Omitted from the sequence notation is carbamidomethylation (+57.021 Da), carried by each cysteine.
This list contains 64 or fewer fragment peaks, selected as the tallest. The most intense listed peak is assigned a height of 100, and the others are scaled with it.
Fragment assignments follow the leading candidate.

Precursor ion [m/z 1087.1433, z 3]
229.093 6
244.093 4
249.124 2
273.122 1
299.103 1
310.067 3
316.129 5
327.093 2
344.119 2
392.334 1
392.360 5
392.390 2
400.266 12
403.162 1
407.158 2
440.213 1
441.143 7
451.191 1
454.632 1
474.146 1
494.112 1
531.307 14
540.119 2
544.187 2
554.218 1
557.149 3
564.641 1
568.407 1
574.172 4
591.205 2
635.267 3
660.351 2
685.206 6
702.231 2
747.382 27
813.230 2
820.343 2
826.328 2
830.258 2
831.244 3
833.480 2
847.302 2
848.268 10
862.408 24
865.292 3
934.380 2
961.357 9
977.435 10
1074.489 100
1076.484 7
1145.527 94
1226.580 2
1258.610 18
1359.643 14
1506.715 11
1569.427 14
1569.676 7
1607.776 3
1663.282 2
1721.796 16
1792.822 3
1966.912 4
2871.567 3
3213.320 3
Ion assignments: y3 400.266 | y4 531.307 | y5 660.351 | y6 747.382 | y7 862.408 | y8 977.435 | y9 1074.489 | y10 1145.527 | y11 1258.610 | y12 1359.643 | y13 1506.715 | y14 1607.776 | y19 1966.912 | b2 229.093 | b3 344.119 | b5 574.172 | b6 702.231 | b7 865.292 | b3-NH3 327.093 | b5-NH3 557.149 | b6-NH3 685.206 | b7-NH3 848.268 | b8-NH3 961.357 | int(DQ) 244.093 | int(TF) 249.124 | int(WE) 316.129 | int(WES) 403.162 | int(DQY) 407.158 | int(DDDQ) 474.146 | int(PDDSE) 544.187
Peptide call: NNDDDQYIWESSAGGTFTIAPDDSEMPKR
Estimated confidence: 99%
Mods: none
Formula: C138H203N37O53S
Monoisotopic mass: 3258.4048 Da
Mass error: +1.0 ppm
Explained intensity: 78%
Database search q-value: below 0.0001
Species: Schistosoma mansoni
Neutral mass: 3258.408 Da
Order not fixed by the main ion series: I8-E10, S11-G15, P27-R29

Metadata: The origin of the sample is Schistosoma mansoni. Experimental condition: material: esophageal fragment; time: adult, 45 days after mouse infection. Digest: trypsin.